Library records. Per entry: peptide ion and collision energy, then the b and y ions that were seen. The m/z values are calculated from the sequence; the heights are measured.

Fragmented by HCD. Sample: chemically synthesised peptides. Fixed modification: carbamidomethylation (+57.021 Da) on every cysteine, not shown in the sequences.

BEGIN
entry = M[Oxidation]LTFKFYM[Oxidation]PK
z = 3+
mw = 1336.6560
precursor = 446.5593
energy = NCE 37
147.113:16 y1,
244.166:100 y2,
261.127:10 b2,
277.636:1 y4 2+,
319.173:1 b5 2+,
351.170:1 y5 2+,
362.174:2 b3,
391.201:20 y3,
415.217:6 y6 2+,
474.238:1 b7 2+,
488.752:2 y7 2+,
509.243:1 b4,
539.276:1 y8 2+,
554.264:26 y4,
637.338:34 b5,
701.333:26 y5,
784.406:1 b6,
829.428:7 y6,
976.496:1 y7
END

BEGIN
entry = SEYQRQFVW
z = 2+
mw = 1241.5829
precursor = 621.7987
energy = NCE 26
205.097:60 y1,
217.082:15 b2,
304.166:20 y2,
380.145:2 b3,
396.685:6 b6 2+,
432.230:1 y6 2+,
451.234:1 y3,
470.220:21 b7 2+,
508.204:1 b4,
513.761:7 y7 2+,
519.754:10 b8 2+,
579.293:1 y4,
664.305:6 b5,
735.394:8 y5,
792.363:15 b6,
863.452:10 y6,
939.432:53 b7,
1026.516:22 y7,
1038.500:100 b8
END

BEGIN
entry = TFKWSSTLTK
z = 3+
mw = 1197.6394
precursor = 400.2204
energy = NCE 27
147.113:31 y1,
181.126:3 y3 2+,
231.650:5 y4 2+,
248.160:63 y2,
249.123:12 b2,
282.152:4 b4 2+,
325.668:4 b5 2+,
361.245:45 y3,
369.184:1 b6 2+,
377.218:4 b3,
462.292:38 y4,
475.769:60 y8 2+,
549.324:63 y5,
563.298:9 b4,
636.356:45 y6,
650.330:9 b5,
737.362:4 b6,
822.436:100 y7,
838.409:4 b7,
950.531:3 y8
END

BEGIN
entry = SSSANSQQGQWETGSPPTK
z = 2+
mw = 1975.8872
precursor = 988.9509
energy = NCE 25
147.113:2 y1,
333.140:3 b4,
345.213:8 y3,
442.266:100 y4,
447.183:6 b5,
529.298:8 y5,
534.215:6 b6,
586.320:17 y6,
662.274:7 b7,
687.367:21 y7,
722.347:2 y13 2+,
765.863:3 y14 2+,
790.333:11 b8,
816.410:20 y8,
822.884:6 y15 2+,
847.354:4 b9,
858.403:5 y16 2+,
901.919:5 y17 2+,
975.413:7 b10,
1002.489:22 y9,
1130.548:5 y10,
1161.492:5 b11,
1187.569:40 y11,
1290.535:6 b12,
1315.628:23 y12,
1391.582:3 b13,
1443.686:8 y13,
1530.718:11 y14,
1535.636:10 b15,
1644.761:3 y15
END

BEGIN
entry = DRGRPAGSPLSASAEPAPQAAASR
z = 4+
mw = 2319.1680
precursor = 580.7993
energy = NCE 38
175.119:9 y1,
202.616:1 y4 2+,
243.133:1 b4 2+,
262.151:4 y2,
272.135:2 b2,
302.164:1 y6 2+,
333.188:6 y3,
350.690:63 y7 2+,
355.688:1 b7 2+,
365.528:2 b11 3+,
386.209:2 y8 2+,
399.204:10 b8 2+,
404.225:15 y4,
418.218:1 b13 3+,
434.735:4 y9 2+,
441.897:1 b14 3+,
447.731:2 b9 2+,
475.262:49 y5,
485.258:3 b4,
504.273:29 b10 2+,
517.262:1 b16 3+,
547.789:29 b11 2+,
573.292:1 b18 3+,
582.311:1 b5,
583.307:25 b12 2+,
603.321:28 y6,
626.823:49 b13 2+,
653.348:7 b6,
662.342:45 b14 2+,
663.336:11 b21 3+,
700.374:100 y7,
710.369:1 b7,
713.868:11 y15 2+,
726.863:86 b15 2+,
771.411:11 y8,
775.390:11 b16 2+,
797.401:14 b8,
810.908:9 b17 2+,
868.464:58 y9,
997.506:3 y10
END

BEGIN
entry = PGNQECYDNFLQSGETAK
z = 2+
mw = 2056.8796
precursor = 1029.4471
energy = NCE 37
147.113:61 y1,
155.081:54 b2,
218.150:47 y2,
269.124:100 b3,
319.198:64 y3,
397.183:61 b4,
448.240:16 y4,
505.262:50 y5,
526.226:46 b5,
592.294:90 y6,
686.256:16 b6,
720.352:38 y7,
833.436:36 y8,
849.320:10 b7,
964.346:30 b8,
980.505:16 y9,
1078.389:16 b9,
1094.548:14 y10,
1209.575:5 y11,
1225.458:12 b10,
1532.669:8 y13
END

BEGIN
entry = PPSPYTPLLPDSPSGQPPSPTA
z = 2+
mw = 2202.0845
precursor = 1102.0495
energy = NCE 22
282.145:6 b3,
288.155:13 y3,
472.240:1 y5,
542.261:3 b5,
569.293:100 y6,
643.309:8 b6,
697.352:2 y7,
754.373:2 y8,
853.445:5 b8,
938.458:6 y10,
966.529:63 b9,
1025.490:3 y11,
1063.582:1 b10,
1178.609:3 b11,
1237.570:43 y13,
1265.641:6 b12,
1350.654:3 y14,
1449.726:2 b14,
1506.747:1 b15,
1560.790:3 y16,
1634.806:28 b16,
1915.944:1 b19
END

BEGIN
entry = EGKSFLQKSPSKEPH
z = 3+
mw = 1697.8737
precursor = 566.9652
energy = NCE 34
156.077:59 y1,
187.071:2 b2,
253.130:100 y2,
315.166:4 b3,
347.680:34 y6 2+,
391.196:17 y7 2+,
402.198:5 b4,
455.243:7 y8 2+,
503.272:9 b9 2+,
510.267:11 y4,
519.272:7 y9 2+,
549.267:8 b5,
575.814:7 y10 2+,
597.299:15 y5,
649.349:5 y11 2+,
659.362:3 b12 2+,
662.351:10 b6,
692.865:19 y12 2+,
694.352:63 y6,
723.883:4 b13 2+,
756.912:3 y13 2+,
772.409:16 b14 2+,
781.384:27 y7,
785.423:5 y14 2+,
790.409:7 b7,
909.479:11 y8,
918.504:4 b8
END